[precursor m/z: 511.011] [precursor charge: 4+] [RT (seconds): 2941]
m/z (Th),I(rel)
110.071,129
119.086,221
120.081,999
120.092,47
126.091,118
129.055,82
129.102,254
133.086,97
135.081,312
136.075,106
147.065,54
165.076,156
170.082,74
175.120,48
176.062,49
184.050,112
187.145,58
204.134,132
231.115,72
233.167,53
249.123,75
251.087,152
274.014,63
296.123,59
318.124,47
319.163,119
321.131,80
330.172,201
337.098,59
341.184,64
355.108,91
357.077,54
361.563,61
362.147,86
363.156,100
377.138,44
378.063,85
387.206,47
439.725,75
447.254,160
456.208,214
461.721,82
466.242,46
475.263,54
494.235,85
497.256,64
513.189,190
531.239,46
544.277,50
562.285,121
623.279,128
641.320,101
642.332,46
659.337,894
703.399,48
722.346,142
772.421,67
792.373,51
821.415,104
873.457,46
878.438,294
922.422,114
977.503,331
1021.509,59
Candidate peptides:
#1 K(mal)EGHEVVGVFTIPDKDGK (confidence 99%)
PTMs: malonylation on K1; Calculated monoisotopic mass: 2040.0164 Da; Measured neutral mass: 2040.015 Da; Order not fixed by the main ion series: K1-G8, G17-K18
Ion assignments:
  204.134 y2
  319.163 y3
  447.254 y4
  562.285 y5
  659.337 y6
  330.172 y6²⁺
  772.421 y7
  873.457 y8
  922.422 b8
  461.721 b8²⁺
  1021.509 b9
  129.102 y1-H2O
  544.277 y5-H2O
  641.320 y6-H2O
  341.184 internal PDK
  456.208 internal PDKD
  110.071 imm H
  120.081 imm F

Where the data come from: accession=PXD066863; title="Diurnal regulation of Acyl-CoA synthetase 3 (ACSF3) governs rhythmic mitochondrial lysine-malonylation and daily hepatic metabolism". The sample derives from Mus musculus. Sample details: material: liver; genotype: Acsf3 knockdown (sh-Acsf3); time: 21 hour; extract: anti-malonyl-lysine antibody enrichment; spike-in: heavy SILAC liver reference mix. The proteins had been digested by trypsin. Instrument used: Orbitrap Exploris 480. Fragmentation used: HCD.